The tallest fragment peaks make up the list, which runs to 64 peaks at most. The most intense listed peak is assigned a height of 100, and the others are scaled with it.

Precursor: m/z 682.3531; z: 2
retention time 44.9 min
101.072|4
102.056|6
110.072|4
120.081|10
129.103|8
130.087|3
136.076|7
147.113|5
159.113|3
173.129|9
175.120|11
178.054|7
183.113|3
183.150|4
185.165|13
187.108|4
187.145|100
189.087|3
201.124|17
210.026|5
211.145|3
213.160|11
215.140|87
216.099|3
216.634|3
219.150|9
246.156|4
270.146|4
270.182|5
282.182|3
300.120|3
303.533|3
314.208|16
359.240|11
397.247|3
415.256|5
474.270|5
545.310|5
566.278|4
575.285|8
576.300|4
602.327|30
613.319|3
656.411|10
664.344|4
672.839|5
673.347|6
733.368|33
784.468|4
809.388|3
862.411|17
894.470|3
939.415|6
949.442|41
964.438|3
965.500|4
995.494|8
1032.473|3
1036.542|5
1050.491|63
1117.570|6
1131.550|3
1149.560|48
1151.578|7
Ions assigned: 175.120 (y1 +R); 246.156 (y2 +A); 359.240 (y3 +I); 474.270 (y4 +D); 545.310 (y5 +A); 602.327 (y6 +G); 733.368 (y7 +M); 862.411 (y8 +E); 949.442 (y9 +S); 1050.491 (y10 +T); 1149.560 (y11 +V); 575.285 (y11^2); 215.140 (b2 +TI); 314.208 (b3 +V); 415.256 (b4 +T); 1032.473 (y10-H2O); 1131.550 (y11-H2O); 566.278 (y11-H2O^2); 397.247 (b4-H2O); 613.319 (b6-H2O); 187.145 (a2); 673.347 (prec-H2O^2); 173.129 (int. VT-CO); 183.113 (int. VT-H2O); 185.165 (int. IV-CO); 189.087 (int. TS); 201.124 (int. VT); 213.160 (int. IV); 102.056 (E immonium)
Best candidate: TIVTSEMGADIAR (confident, 99%)
Mods: none
Chemical formula: C56H98N16O21S
Calculated mass: 1362.6813 Da
Precursor mass error: +7.6 ppm
Explained intensity: 77%
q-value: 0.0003
Source protein: Phosphoglucomutase (KB449_35455, A0ABT6TUQ0)

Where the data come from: Species: Cohnella sp. Sample details: strain: 56 VKM B-36720; genome: JAZDQE000000000; material: culture supernatant (secretome); extract: in-gel tryptic digest. Protein cleavage by trypsin. Fragmentation by HCD; spectra measured on Q Exactive HF.